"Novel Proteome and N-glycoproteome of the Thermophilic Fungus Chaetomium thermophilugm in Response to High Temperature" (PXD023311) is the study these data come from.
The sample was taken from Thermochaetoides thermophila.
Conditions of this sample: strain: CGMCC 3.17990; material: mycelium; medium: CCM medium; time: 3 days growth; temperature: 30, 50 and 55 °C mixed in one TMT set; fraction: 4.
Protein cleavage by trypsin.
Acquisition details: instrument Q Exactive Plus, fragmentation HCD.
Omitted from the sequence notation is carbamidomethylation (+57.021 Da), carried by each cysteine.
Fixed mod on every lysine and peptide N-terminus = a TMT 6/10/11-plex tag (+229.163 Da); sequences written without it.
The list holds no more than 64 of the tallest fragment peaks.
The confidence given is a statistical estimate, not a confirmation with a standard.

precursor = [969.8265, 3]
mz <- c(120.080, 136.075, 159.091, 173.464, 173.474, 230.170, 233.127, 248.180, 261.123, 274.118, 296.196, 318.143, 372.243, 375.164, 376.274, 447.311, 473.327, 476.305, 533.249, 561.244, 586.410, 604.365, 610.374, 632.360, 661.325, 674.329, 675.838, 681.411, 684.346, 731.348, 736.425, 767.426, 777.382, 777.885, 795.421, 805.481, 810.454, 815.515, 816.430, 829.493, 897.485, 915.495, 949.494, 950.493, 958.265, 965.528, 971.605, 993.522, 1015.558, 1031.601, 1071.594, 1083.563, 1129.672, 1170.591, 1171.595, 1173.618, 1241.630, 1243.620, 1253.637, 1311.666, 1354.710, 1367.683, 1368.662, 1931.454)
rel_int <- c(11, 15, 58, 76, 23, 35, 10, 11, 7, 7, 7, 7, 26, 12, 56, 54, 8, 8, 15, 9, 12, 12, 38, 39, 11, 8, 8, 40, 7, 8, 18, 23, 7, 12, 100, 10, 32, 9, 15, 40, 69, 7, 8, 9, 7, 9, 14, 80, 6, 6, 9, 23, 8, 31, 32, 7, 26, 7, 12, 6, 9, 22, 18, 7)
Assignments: 376.27 y1 +K, 447.31 y2 +A, 610.37 y3 +Y, 681.41 y4 +A, 810.45 y5 +E, 897.49 y6 +S, 1083.56 y7 +W, 1170.59 y8 +S, 1241.63 y9 +A, 1354.71 y10 +L, 372.24 b2 +AA, 632.36 b4 +PY, 795.42 b5 +Y, 993.52 b7 +PT, 1253.64 b9 +PY, 1367.68 b11 +GG, 604.37 a4, 767.43 a5, 965.53 a7, 233.13 int. PY-CO, 261.12 int. PY, 274.12 int. SW, 318.14 int. PYG, 375.16 int. PYGG, 561.24 int. PYGGW, 674.33 int. PYGGWL, 136.08 immonium Y, 159.09 immonium W, 230.17 intact tag, 1171.60 y8 M+1
Rank 1: AAPYYPTPYGGWLASWSEAYAK
Confidence in the match: very high
Other contenders: -
Mods: only the fixed ones
Formula: C135[13C]8H197N27[15N]2O36
Error: -3.7 ppm
Intensity explained: 68%
Bond coverage: 16 of 21
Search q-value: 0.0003
Source protein: beta-glucosidase (CTHT_0065450, G0SG87)
Organism: Chaetomium thermophilum
Neutral mass: 2906.458 Da